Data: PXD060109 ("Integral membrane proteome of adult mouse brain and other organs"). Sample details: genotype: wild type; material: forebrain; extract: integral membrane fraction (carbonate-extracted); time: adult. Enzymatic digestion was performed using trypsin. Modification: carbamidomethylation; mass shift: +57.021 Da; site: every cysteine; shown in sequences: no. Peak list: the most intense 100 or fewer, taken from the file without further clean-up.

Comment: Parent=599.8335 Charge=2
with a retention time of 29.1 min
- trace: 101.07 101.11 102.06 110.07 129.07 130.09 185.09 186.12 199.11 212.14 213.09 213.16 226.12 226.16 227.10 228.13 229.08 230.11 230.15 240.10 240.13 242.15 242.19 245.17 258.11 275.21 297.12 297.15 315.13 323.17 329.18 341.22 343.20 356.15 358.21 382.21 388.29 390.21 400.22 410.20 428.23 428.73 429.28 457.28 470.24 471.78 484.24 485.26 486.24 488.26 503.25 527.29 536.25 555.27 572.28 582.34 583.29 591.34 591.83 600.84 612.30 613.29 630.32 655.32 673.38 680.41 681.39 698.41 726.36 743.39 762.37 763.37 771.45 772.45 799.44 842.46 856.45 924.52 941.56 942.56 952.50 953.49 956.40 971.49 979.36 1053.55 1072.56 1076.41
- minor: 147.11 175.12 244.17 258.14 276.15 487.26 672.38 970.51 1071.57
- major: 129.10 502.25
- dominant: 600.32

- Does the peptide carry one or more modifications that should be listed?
  No, nothing to report.

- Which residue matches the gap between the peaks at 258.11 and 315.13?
  Here the gap is 57.02, a match for glycine (G) with its residue mass of 57.02.

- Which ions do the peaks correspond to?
  101.07 imm. Q | 101.11 imm. K | 102.06 a1 | 175.12 y1 | 230.11 a2 | 240.10 b2-18 | 258.11 b2 | 297.12 b3-18 | 315.13 b3 | 390.21 y3 | 410.20 b4-18 | 470.24 y4-17 | 487.26 y4 | 488.26 y4 M+1 | 527.29 b5 | 672.38 y6 | 673.38 y6 M+1 | 771.45 y7 | 924.52 y9-17 | 941.56 y9 | 942.56 y9 M+1

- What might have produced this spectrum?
  1) EQGLVGKPSQR | 0.90

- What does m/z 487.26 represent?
  The peak at m/z 487.26 is assigned to y4, which represents the last 4 residues (PSQR), charge 1+.

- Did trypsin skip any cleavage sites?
  Count: 0.

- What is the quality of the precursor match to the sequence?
  Calculation gives m/z 599.8306, hence an error of +4.9 ppm.

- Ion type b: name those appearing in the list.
  b2, b3 and b5.